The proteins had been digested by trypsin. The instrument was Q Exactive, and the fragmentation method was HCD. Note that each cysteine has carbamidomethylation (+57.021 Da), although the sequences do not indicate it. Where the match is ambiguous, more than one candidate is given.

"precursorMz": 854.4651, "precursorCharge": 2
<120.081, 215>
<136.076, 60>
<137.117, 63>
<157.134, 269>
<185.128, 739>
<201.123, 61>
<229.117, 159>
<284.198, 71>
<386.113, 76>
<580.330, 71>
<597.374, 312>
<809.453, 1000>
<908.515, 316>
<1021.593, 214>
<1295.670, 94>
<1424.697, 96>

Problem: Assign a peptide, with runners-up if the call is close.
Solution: ALVENCLVPDLWIR(+10)
Conf.: high
Close rivals: none in contention

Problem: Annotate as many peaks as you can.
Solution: {"157.13": "a2", "185.13": "b2", "201.12": "int(VE-CO)", "229.12": "int(VE)", "284.20": "b3", "597.37": "y4", "809.45": "y6", "908.52": "y7", "1021.59": "y8", "1295.67": "y10", "1424.70": "y11"}